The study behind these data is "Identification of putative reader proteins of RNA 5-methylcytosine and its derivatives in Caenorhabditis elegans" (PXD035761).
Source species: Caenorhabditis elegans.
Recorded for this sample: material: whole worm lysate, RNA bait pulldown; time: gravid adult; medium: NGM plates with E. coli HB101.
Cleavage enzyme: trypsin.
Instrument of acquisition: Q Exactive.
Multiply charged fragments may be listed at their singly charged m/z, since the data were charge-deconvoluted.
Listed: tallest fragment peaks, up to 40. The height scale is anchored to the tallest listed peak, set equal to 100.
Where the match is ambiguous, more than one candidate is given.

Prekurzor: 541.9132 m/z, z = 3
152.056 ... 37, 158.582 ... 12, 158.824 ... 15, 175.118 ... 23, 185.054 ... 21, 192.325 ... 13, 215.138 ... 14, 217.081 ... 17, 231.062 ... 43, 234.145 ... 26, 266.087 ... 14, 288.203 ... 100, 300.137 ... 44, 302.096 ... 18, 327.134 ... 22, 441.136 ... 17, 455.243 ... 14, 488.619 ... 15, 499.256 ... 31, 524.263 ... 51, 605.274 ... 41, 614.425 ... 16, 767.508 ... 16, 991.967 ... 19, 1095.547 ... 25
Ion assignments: y1 = 175.118, y2 = 288.203, y10(2+) = 605.274, b2 = 231.062, b3 = 302.096
Peptide: DDALDSEDFGRDLR
ID confidence: 0.90
Modifications: none
Chemical formula: C66H102N20O28
Precursor error: +0.3 ppm
Cleavages seen: 5 of 13
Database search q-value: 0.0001
Protein's organism: Caenorhabditis elegans
Order not fixed by the main ion series: D5-D12